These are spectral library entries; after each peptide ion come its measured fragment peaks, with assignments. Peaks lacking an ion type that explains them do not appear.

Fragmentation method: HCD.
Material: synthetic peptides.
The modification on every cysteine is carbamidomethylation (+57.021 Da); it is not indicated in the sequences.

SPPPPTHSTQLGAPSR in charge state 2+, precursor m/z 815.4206
110.071 3 immonium H
157.097 72 a2
167.117 7 internal PP-CO
175.118 8 y1
185.092 47 b2
195.113 15 internal PP
264.134 22 b3-H2O
282.144 22 b3
296.159 3 internal PPT
342.176 8 y3-NH3
359.205 10 y3
430.242 5 y4
433.220 3 internal PPTH
487.261 10 y5
527.272 14 y10(2+)
577.800 5 y11(2+)
600.344 3 y6
617.321 3 y12-H2O(2+)
617.818 4 y12-NH3(2+)
626.329 20 y12(2+)
665.853 12 y13-H2O(2+)
674.852 100 y13(2+)
714.372 6 y14-H2O(2+)
723.377 36 y14(2+)
728.401 4 y7
771.904 10 y15(2+)
829.449 9 y8
916.485 23 y9
1053.533 16 y10
1154.602 10 y11
1251.646 54 y12
1330.678 5 y13-H2O
1331.679 9 y13-NH3
1348.697 68 y13
1427.745 5 y14-H2O
1428.739 10 y14-NH3
1445.746 71 y14
Posterior probability: 0.99

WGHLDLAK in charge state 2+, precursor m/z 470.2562
110.071 44 immonium H
129.102 61 y1-H2O
130.086 62 y1-NH3
147.113 63 y1
157.134 15 internal LA-CO
159.092 100 immonium W
167.093 7 internal GH-CO
185.129 5 internal LA
195.088 29 internal GH
200.139 10 y2-H2O
201.124 7 y2-NH3
218.150 32 y2
223.155 8 internal HL-CO
229.118 9 internal LD
251.150 13 internal HL
308.171 12 internal GHL
331.234 18 y3
342.203 9 internal LDL
348.705 14 y6(2+)
366.177 19 internal HLD
377.216 9 y7(2+)
381.167 18 b3
423.198 31 internal GHLD
446.260 17 y4
461.740 6 precursor-NH3(2+)
479.262 10 internal HLDL
494.245 9 b4
559.345 20 y5
609.278 16 b5
696.403 6 y6
753.422 18 y7
Posterior probability: 0.99

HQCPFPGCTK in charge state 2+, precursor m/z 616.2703
110.071 74 immonium H
129.102 14 y1-H2O
130.086 10 y1-NH3
133.043 7 immonium C(cam)
147.113 13 y1
217.133 7 internal PF-CO
230.149 4 y2-H2O
245.128 4 internal PF
248.114 10 b2-H2O
248.160 11 y2
249.098 26 b2-NH3
266.124 34 b2
289.096 6 internal QC
315.112 17 internal PGC
405.158 14 internal CPF
408.142 7 b3-H2O
408.193 11 y3
416.160 7 internal PGCT
426.155 15 b3
465.212 9 y4
544.252 9 y5-H2O
562.265 100 y5
670.275 18 b5
709.332 10 y6
806.386 23 y7
824.353 4 b7
949.391 6 y8-NH3
966.416 12 y8
1077.452 5 y9-NH3
Posterior probability: 0.99

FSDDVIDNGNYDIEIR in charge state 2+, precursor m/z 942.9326
120.080 50 immonium F
175.118 52 y1
207.113 21 a2
235.104 16 b2
288.202 29 y2
318.093 32 internal SDD
332.124 21 b3-H2O
447.149 15 b4-H2O
465.162 56 b4
530.331 41 y4
536.236 42 a5
564.229 26 b5
979.492 32 y8
1076.513 17 y9-NH3
1093.531 29 y9
1191.536 20 y10-NH3
1208.544 100 y10
1321.647 67 y11
Posterior probability: 0.99

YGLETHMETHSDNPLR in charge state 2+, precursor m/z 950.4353
175.118 15 y1
221.091 16 b2
385.255 14 y3
499.301 54 y4
668.810 21 y11(2+)
683.312 13 b6-H2O
701.329 29 b6
719.336 59 y12(2+)
783.851 23 y13(2+)
832.367 19 b7
838.419 26 y7
840.392 13 y14(2+)
939.462 27 y8
941.430 100 precursor-H2O(2+)
961.400 20 b8
1068.508 41 y9
1199.541 57 y10
1336.601 48 y11
1401.554 33 b12
1515.640 17 b13
Posterior probability: 0.99